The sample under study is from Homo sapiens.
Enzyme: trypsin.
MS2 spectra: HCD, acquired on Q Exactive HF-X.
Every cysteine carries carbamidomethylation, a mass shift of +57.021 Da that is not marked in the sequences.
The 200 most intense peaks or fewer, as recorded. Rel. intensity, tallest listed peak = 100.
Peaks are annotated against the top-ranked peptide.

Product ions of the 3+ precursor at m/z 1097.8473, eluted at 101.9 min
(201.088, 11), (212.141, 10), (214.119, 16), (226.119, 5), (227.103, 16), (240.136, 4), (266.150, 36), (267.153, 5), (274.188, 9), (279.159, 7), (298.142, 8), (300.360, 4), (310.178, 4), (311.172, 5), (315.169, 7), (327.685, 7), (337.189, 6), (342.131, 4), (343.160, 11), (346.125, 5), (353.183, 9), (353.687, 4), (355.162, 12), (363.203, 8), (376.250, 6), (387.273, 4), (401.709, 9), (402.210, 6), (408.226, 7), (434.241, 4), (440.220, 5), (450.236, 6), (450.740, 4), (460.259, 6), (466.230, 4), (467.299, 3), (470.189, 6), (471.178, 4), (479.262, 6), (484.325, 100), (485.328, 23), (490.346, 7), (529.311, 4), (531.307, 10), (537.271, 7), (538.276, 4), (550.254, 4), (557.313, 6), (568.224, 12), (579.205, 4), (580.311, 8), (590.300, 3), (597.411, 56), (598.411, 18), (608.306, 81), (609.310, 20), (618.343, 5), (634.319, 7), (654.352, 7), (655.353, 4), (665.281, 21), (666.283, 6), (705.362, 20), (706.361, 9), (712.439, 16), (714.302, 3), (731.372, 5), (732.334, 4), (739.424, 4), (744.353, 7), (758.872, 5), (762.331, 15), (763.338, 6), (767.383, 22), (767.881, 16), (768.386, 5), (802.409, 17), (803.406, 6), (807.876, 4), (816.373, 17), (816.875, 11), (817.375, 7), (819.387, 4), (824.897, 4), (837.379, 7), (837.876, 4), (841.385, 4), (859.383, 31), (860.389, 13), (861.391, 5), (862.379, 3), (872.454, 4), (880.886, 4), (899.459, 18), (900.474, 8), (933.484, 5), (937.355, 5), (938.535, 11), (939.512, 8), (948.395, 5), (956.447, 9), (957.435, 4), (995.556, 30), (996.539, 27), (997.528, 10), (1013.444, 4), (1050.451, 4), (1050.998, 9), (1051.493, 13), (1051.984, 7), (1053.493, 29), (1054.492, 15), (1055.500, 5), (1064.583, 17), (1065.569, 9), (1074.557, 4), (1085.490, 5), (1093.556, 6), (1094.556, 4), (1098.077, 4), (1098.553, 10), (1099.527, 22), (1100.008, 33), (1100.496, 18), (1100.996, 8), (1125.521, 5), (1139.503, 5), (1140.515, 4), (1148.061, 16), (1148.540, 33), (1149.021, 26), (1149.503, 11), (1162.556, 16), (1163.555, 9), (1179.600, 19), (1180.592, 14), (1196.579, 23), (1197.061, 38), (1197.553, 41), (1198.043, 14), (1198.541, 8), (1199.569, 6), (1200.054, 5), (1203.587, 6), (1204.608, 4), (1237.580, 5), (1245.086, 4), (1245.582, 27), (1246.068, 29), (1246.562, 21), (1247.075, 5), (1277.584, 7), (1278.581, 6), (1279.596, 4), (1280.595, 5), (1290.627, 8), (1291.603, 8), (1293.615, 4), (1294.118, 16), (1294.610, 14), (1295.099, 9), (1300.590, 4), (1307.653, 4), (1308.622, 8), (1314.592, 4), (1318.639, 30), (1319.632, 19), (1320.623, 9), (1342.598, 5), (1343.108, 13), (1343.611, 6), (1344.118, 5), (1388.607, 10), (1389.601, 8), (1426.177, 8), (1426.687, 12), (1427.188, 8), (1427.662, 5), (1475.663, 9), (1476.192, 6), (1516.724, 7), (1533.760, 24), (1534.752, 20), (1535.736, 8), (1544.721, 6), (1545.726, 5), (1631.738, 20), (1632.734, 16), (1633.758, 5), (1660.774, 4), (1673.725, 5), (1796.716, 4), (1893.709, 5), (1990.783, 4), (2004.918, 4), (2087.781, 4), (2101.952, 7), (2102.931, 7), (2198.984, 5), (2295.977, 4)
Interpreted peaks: [(484.325, "y4"), (608.306, "b7"), (597.411, "y5"), (266.150, "internal PPA"), (995.556, "y9"), (1245.582, "y22++"), (1533.760, "y14-H3PO4"), (485.328, "y4 iso1"), (1196.579, "y22-H3PO4++"), (1099.527, "y20-H3PO4++"), (767.383, "y14-H3PO4++"), (665.281, "internal PPPEED"), (1534.752, "y14-H3PO4 iso1"), (1631.738, "y14"), (609.310, "b7 iso1"), (705.362, "b8"), (1179.600, "y11-H3PO4"), (598.411, "y5 iso1"), (899.459, "b10"), (816.373, "y14++"), (1064.583, "y10-H3PO4"), (802.409, "b9"), (1148.061, "y21-H3PO4++"), (227.103, "internal EP"), (767.881, "y14-H3PO4++ iso1"), (1162.556, "y10"), (1632.734, "y14 iso1"), (214.119, "b3"), (712.439, "y6"), (1343.108, "y24++ iso1"), (1051.493, "y19-H3PO4++ iso1"), (568.224, "internal PPEED"), (1426.687, "y27-H3PO4++ iso1"), (355.162, "internal PEQ"), (816.875, "y14++ iso1"), (343.160, "b4"), (938.535, "y8"), (201.088, "internal AE"), (1388.607, "y12-NH3"), (1163.555, "y10 iso1"), (706.361, "b8 iso1"), (274.188, "y2"), (1050.998, "y19-H3PO4++"), (1427.188, "y27-H3PO4++ iso2"), (1426.177, "y27-H3PO4++"), (363.203, "internal PPAP"), (298.142, "internal AEP"), (1389.601, "y12-NH3 iso1"), (580.311, "a7"), (817.375, "y14++ iso2"), (537.271, "b6"), (315.169, "a4"), (1277.584, "y11"), (470.189, "internal DPEQ"), (803.406, "b9 iso1"), (1278.581, "y11 iso1"), (1343.611, "y24++ iso2"), (460.259, "internal PPAPP"), (666.283, "internal PPPEED iso1"), (557.313, "internal PPAPPP"), (1093.556, "b12"), (1344.118, "y24++ iso3"), (2198.984, "y19"), (1342.598, "y24++"), (440.220, "b5"), (768.386, "y14-H3PO4++ iso2"), (267.153, "internal PPA iso1"), (1139.503, "y20-H2O++"), (1094.556, "b12 iso1"), (1293.615, "y24-H3PO4++"), (824.897, "y15-H3PO4++"), (1307.653, "y12-H3PO4"), (1660.774, "b17"), (342.131, "internal EDP"), (387.273, "y3"), (550.254, "internal PPPEE"), (1245.086, "y23-H3PO4++"), (538.276, "b6 iso1"), (2295.977, "y20"), (590.300, "b7-H2O"), (467.299, "y4-NH3")]
Leading candidate: AAAEPPAPPPPPPPEEDPEQDS[Phospho]GPEDLPLVR
Confidence: 99%
Competing matches: n/a
Modifications: phosphorylation on S22
Precursor mass error: +5.5 ppm
Bonds covered: 20 of 30
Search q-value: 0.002
Neutral mass: 3290.520 Da
Peptide ends: one end was not made by the enzyme